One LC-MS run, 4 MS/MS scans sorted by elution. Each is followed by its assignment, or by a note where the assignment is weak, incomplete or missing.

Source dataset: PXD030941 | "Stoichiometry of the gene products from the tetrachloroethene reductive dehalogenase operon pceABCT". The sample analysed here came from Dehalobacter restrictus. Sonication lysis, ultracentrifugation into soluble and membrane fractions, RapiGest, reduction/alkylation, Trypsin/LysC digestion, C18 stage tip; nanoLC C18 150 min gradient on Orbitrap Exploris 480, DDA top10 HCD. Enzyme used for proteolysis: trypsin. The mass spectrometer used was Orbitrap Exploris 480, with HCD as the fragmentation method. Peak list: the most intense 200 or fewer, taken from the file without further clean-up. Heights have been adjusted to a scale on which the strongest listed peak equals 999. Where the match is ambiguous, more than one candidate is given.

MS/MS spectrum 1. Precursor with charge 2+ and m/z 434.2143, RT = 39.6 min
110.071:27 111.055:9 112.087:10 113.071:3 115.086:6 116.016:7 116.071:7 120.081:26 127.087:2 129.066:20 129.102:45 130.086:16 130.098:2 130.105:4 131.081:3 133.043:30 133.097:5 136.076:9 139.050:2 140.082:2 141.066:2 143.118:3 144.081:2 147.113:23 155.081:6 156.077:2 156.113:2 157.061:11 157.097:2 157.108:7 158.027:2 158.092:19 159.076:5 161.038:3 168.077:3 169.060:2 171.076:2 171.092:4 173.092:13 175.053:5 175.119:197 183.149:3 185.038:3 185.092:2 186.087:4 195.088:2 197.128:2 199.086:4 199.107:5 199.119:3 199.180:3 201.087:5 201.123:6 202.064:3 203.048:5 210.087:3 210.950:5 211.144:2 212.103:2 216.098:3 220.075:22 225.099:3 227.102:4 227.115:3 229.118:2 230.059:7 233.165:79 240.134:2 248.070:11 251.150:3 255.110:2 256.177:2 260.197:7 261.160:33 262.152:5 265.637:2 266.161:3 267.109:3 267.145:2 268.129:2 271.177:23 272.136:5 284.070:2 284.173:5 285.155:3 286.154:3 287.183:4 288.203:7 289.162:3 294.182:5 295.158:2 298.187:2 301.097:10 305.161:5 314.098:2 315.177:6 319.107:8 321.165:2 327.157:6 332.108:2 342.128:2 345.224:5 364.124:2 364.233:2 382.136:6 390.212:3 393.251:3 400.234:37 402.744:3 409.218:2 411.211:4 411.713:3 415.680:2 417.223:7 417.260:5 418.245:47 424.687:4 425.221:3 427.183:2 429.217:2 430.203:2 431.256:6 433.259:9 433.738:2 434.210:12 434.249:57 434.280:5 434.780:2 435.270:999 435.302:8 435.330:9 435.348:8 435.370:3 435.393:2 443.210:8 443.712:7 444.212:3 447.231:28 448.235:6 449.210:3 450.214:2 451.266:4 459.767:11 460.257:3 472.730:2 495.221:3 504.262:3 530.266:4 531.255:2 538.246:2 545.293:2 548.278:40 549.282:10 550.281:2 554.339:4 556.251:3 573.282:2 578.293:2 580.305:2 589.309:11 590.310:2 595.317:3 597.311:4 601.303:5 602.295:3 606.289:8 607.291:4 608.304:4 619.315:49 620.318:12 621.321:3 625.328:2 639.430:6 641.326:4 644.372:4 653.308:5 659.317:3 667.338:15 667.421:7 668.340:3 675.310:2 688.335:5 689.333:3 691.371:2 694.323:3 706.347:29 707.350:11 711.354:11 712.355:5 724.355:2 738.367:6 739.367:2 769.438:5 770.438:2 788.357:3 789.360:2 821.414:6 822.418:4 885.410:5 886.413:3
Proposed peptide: no reliable match

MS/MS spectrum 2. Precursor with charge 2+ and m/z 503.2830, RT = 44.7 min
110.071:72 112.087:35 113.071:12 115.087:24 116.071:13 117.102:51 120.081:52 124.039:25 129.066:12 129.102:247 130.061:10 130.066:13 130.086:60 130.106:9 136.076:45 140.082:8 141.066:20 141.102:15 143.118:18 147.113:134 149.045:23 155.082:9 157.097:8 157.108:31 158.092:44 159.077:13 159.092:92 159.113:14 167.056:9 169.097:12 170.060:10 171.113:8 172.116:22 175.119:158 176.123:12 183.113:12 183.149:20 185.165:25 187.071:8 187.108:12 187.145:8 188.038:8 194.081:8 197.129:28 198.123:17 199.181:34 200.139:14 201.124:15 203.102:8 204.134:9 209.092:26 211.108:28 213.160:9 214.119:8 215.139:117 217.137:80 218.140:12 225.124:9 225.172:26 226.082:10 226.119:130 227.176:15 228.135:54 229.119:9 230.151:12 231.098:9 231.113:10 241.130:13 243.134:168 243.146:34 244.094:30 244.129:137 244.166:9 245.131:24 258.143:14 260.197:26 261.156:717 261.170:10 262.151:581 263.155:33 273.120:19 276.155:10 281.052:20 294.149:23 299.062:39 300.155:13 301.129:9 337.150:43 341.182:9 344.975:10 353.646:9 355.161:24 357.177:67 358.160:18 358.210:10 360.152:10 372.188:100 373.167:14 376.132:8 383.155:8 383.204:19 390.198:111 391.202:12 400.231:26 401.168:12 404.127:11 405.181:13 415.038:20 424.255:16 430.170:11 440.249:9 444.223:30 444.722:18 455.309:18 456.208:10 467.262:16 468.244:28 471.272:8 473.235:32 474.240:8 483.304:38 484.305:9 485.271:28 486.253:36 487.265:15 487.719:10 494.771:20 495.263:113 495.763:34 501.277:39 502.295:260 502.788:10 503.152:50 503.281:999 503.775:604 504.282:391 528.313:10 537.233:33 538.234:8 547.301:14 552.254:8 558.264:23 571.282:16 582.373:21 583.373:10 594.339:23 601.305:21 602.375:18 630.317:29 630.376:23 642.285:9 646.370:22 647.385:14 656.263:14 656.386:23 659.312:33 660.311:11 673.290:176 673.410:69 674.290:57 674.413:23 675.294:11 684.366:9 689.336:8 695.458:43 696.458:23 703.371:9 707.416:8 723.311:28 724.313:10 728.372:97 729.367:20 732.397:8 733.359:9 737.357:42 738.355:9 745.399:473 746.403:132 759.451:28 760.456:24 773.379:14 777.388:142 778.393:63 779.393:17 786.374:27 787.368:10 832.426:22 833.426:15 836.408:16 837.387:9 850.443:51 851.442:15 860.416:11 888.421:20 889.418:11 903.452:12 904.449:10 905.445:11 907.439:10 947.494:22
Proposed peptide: no peptide assigned

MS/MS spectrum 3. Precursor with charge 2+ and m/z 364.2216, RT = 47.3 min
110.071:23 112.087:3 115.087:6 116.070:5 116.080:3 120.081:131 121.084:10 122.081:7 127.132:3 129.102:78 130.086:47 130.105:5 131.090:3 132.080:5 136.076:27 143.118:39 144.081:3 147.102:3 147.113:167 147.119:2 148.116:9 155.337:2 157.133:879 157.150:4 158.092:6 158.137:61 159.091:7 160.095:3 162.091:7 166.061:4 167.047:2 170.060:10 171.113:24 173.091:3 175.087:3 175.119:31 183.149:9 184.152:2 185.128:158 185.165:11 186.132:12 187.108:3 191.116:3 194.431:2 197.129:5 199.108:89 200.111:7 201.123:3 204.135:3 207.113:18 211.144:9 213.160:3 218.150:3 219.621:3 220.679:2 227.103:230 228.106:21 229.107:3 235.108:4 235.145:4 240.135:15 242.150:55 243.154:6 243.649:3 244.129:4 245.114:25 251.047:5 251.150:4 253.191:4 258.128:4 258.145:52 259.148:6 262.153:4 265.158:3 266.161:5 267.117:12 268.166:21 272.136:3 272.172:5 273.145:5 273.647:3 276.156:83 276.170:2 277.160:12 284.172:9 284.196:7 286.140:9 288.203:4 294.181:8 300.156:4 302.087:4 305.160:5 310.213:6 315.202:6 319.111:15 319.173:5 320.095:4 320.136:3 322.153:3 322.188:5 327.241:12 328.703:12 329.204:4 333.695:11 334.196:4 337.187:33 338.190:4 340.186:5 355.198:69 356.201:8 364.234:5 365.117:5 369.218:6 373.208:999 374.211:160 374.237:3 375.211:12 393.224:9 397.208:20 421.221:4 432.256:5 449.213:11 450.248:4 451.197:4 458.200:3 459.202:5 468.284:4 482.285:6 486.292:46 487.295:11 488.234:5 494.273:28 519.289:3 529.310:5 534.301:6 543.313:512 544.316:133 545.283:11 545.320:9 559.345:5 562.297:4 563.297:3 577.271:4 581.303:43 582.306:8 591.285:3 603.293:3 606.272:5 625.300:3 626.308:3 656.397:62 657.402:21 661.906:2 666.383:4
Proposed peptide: ALGLPEK, probability 95%
Theoretical neutral mass: 726.4276 Da
Mass error: +1.5 ppm
Backbone bonds with an ion: 6 of 6
Order not fixed by the main ion series: none
Marked peaks: 147.113 y1, 276.156 y2, 373.208 y3, 486.292 y4, 243.649 y4++, 543.313 y5, 656.397 y6, 328.703 y6++, 185.128 b2, 242.150 b3, 129.102 y1-H2O, 130.086 y1-NH3, 258.145 y2-H2O, 355.198 y3-H2O, 468.284 y4-H2O, 157.133 a2, 143.118 internal LG-CO, 171.113 internal LG, 183.149 internal LP-CO, 199.108 internal PE-CO, 211.144 internal LP, 227.103 internal PE, 268.166 internal GLP, 284.196 internal LGL, 340.186 internal LPE, 397.208 internal GLPE, 130.105 y1-H2O isotope, 131.090 y1-NH3 isotope, 148.116 y1 isotope, 158.137 a2 isotope, 184.152 internal LP-CO isotope, 186.132 b2 isotope, 200.111 internal PE-CO isotope, 228.106 internal PE isotope, 229.107 internal PE 2nd isotope, 243.154 b3 isotope, 259.148 y2-H2O isotope, 277.160 y2 isotope, 329.204 y6++ isotope, 356.201 y3-H2O isotope, 374.211 y3 isotope, 487.295 y4 isotope, 544.316 y5 isotope, 545.320 y5 2nd isotope, 657.402 y6 isotope

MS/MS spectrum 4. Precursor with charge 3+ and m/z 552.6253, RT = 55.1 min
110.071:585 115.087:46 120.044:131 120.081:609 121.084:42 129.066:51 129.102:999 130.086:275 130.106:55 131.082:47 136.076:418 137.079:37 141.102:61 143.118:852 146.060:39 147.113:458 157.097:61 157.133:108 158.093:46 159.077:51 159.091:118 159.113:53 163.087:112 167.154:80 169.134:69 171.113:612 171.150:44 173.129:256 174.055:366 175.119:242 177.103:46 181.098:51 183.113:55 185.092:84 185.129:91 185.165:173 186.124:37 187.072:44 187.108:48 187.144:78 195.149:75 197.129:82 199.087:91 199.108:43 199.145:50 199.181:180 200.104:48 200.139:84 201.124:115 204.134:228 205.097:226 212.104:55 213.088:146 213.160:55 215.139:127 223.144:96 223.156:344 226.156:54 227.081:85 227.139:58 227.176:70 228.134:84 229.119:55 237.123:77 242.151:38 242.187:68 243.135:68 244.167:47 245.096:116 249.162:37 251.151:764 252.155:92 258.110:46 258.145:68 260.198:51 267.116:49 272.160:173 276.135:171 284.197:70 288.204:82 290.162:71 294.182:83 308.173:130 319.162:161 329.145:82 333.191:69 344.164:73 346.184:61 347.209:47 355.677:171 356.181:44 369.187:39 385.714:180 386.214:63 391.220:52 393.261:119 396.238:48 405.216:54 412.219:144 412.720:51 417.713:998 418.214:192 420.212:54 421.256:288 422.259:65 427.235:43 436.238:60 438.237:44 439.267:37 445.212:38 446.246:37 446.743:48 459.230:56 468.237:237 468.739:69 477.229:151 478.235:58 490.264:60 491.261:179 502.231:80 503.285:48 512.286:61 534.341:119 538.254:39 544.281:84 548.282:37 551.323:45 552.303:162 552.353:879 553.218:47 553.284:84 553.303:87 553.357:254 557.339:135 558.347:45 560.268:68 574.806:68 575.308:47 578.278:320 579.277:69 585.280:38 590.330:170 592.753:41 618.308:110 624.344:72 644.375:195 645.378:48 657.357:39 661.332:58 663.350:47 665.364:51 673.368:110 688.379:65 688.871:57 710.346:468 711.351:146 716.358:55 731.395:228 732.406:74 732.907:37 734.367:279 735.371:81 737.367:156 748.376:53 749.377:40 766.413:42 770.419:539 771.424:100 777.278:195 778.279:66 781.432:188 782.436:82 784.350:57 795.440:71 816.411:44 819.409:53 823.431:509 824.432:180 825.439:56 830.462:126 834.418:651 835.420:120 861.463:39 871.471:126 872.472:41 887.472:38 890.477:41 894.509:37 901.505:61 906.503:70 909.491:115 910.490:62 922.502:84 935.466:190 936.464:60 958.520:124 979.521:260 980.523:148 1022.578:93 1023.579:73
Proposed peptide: not identified
Some peaks fit a peptide that may have been co-isolated: GITPM[Oxidation]VSAWK, charge 2, m/z 553.29; its peaks: 147.113 y1, 171.113 b2, 272.160 b3, 333.191 y2, 491.261 y4, 590.330 y5, 737.367 y6, 834.418 y7, 935.466 y8